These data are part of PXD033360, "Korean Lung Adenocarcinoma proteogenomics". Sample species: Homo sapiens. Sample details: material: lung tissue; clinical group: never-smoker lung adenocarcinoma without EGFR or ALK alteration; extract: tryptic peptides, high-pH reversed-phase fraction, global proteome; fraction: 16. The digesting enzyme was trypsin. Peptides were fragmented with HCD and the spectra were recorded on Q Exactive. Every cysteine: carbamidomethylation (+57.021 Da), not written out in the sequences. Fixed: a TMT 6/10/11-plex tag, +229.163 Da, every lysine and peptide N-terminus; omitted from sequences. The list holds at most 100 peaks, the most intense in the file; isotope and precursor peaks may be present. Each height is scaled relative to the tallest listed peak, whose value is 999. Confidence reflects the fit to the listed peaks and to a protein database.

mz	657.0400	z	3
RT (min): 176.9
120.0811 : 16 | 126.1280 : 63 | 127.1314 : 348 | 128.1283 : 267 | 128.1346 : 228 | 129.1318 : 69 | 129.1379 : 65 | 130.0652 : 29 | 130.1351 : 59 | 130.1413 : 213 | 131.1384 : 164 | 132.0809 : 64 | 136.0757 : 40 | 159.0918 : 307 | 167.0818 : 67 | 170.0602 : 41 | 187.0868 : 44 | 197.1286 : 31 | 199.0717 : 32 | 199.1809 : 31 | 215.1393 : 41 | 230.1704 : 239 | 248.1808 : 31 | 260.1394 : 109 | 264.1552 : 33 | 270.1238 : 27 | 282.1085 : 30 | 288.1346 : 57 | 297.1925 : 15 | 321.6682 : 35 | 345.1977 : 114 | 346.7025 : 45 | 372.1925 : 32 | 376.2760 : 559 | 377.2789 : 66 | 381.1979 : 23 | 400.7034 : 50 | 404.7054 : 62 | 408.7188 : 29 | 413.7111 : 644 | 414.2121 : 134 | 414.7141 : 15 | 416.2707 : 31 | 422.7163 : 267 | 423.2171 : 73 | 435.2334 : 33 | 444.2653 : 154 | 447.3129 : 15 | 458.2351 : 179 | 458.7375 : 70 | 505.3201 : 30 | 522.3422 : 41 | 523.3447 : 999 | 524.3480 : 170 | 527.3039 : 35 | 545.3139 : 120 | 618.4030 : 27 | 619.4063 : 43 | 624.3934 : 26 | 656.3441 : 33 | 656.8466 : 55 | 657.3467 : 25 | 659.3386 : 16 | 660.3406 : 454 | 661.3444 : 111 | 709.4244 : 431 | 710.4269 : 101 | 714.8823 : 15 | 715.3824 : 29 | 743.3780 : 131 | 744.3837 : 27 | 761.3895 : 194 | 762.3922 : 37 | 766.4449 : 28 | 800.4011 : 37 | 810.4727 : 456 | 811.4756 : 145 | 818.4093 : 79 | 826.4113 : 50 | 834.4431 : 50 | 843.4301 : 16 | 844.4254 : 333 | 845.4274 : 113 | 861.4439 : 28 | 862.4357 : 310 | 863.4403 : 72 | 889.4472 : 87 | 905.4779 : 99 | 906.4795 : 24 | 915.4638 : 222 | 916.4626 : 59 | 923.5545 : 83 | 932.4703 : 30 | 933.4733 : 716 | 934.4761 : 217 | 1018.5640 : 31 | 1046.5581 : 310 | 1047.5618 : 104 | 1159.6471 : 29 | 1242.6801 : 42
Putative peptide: DVTDTTALITWFK
Assignment confidence: confident
Molecular formula: C86[13C]8H147N17[15N]2O26
Bonds covered: 12 of 12
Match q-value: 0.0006
From protein: Tenascin (TNC, P24821)
Location: 813-825
Order not shown by the fragments: none
Assigned peaks:
  120.0811 Imm-F
  126.1280 reporter ion
  127.1314 reporter ion
  128.1283 reporter ion
  128.1346 reporter ion
  129.1318 reporter ion
  129.1379 reporter ion
  130.1351 reporter ion
  130.1413 reporter ion
  131.1384 reporter ion
  159.0918 Imm-W
  197.1286 internal IT-H2O
  215.1393 internal IT
  230.1704 cleaved tag
  260.1394 internal TW-CO
  270.1238 internal TW-H2O
  288.1346 internal TW
  345.1977 b1+
  346.7025 y3-NH3++
  376.2760 y1+
  377.2789 y1+ isotope
  416.2707 a2+
  444.2653 b2+
  523.3447 y2+
  524.3480 y2+ isotope
  527.3039 b3-H2O+
  545.3139 b3+
  660.3406 b4+
  661.3444 b4+ isotope
  709.4244 y3+
  710.4269 y3+ isotope
  743.3780 b5-H2O+
  744.3837 b5-H2O+ isotope
  761.3895 b5+
  762.3922 b5+ isotope
  810.4727 y4+
  811.4756 y4+ isotope
  834.4431 a6+
  844.4254 b6-H2O+
  845.4274 b6-H2O+ isotope
  862.4357 b6+
  863.4403 b6+ isotope
  905.4779 a7+
  906.4795 a7+ isotope
  915.4638 b7-H2O+
  916.4626 b7-H2O+ isotope
  923.5545 y5+
  933.4733 b7+
  934.4761 b7+ isotope
  1018.5640 a8+
  1046.5581 b8+
  1047.5618 b8+ isotope
  1159.6471 b9+
  1242.6801 b10-H2O+